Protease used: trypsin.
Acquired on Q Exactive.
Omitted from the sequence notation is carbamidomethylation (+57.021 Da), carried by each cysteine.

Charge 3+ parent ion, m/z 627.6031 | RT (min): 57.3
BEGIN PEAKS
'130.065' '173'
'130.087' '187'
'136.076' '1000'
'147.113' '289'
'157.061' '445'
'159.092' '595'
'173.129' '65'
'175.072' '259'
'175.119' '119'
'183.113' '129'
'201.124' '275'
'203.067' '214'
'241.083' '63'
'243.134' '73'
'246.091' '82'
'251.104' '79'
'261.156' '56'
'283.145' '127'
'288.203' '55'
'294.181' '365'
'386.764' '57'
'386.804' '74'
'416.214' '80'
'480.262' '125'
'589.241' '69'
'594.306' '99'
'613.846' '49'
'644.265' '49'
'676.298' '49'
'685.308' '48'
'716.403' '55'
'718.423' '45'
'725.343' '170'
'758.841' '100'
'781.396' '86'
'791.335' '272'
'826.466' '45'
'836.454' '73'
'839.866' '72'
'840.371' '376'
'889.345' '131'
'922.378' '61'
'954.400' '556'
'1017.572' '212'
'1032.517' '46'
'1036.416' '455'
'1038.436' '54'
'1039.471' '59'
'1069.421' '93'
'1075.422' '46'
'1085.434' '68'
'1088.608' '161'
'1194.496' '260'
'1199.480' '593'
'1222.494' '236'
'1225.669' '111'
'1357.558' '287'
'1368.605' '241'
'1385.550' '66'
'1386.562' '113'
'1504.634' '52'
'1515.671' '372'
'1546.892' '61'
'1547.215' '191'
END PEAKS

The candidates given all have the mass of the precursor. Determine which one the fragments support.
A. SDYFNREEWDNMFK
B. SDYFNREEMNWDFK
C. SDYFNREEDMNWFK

SDYFNREEDMNWFK, labeled C. Matched b and y ions per candidate: 7 for A, 7 for B and 10 for C.

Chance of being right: 0.99
Fragment ions: [(147.113, "y1"), (294.181, "y2"), (480.262, "y3"), (594.306, "y4"), (725.343, "y5"), (840.371, "y6"), (1368.605, "y10"), (1515.671, "y11"), (839.866, "y12^2"), (203.067, "b2"), (130.087, "y1-NH3"), (175.072, "a2"), (136.076, "Imm-Y"), (159.092, "Imm-W")]